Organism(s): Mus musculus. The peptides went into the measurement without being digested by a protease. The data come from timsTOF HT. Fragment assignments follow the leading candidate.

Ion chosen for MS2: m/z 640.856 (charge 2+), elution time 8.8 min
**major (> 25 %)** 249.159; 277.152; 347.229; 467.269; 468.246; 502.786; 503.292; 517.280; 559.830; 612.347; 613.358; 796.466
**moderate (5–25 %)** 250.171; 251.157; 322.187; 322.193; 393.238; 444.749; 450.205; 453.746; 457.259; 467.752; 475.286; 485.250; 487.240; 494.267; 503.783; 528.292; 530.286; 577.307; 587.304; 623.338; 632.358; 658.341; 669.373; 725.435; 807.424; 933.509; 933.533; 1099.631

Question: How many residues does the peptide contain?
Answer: It contains 11 residues.

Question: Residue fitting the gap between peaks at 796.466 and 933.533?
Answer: Observed 137.067, residue mass 137.059, matched to histidine (H).

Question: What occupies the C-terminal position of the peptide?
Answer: That is lysine (K).

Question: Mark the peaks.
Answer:
y3 +VTK: 347.229
y4 +Q: 475.286
y5 +H: 612.347
y6 +I: 725.435
y7 +A: 796.466
y8 +H: 933.533
y8 2+: 467.269
y9 2+ +A: 502.786
b2 +YL: 277.152
b4 +AH: 485.250
b6 +AI: 669.373
b8 2+ +HQ: 467.752
b9 2+ +V: 517.280
y9-NH3 2+: 494.267
y10-H2O: 1099.631
a2: 249.159
a4: 457.259
parent-NH3 2+: 632.358
int(LAH): 322.187
y9 2+ M+1: 503.292

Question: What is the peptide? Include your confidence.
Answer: YLAHAIHQVTK
How sure: very strong, 99%

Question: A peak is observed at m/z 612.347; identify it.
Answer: m/z: 612.347 | Ion: y5 | Description: the last 5 residues (HQVTK), charge 1+

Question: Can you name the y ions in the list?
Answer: y3, y4, y5, y6, y7, y8 and y9.